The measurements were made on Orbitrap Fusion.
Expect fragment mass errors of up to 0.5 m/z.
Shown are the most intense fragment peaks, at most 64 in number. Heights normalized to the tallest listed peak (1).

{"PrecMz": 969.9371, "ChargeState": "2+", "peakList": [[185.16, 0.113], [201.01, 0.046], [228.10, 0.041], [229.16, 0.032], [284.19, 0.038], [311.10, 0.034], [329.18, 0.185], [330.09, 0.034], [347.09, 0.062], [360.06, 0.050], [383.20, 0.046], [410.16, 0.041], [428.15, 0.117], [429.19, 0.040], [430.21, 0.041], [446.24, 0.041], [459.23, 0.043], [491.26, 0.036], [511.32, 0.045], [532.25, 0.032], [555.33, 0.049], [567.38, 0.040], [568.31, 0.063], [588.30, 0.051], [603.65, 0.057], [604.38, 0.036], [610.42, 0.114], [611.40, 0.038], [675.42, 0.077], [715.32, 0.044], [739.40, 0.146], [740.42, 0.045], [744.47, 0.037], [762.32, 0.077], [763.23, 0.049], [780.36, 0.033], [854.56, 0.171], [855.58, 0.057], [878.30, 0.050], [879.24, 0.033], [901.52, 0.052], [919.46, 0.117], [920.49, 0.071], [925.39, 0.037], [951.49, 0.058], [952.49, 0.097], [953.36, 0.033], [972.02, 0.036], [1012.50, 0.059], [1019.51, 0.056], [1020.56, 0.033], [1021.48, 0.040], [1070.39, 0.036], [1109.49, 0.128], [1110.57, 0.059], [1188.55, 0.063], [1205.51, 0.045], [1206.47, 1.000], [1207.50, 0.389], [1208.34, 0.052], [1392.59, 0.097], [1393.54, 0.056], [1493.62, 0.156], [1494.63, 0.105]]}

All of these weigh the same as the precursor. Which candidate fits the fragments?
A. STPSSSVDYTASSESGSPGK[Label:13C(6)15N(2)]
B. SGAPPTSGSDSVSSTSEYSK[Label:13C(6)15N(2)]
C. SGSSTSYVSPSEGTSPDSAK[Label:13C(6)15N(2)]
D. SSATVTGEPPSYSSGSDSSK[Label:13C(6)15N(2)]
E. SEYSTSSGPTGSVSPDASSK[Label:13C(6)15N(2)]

Result: D, SSATVTGEPPSYSSGSDSSK[Label:13C(6)15N(2)]. Matches (b and y ions) = 2 for A, 2 for B, 3 for C, 15 for D and 3 for E.

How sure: 99%
Peaks accounted for: y3 (329.18), y6 (588.30), y7 (675.42), y8 (762.32), y9 (925.39), y10 (1012.50), y11 (1109.49), y11++ (555.33), y12 (1206.47), y14 (1392.59), y15 (1493.62), b4 (347.09), b5 (446.24), b7 (604.38), y3-H2O (311.10), y12-H2O (1188.55), b3-H2O (228.10), b5-H2O (428.15), b8-H2O (715.32), y8 iso1 (763.23), y11 iso1 (1110.57), y12 iso1 (1207.50), y14 iso1 (1393.54), y15 iso1 (1494.63)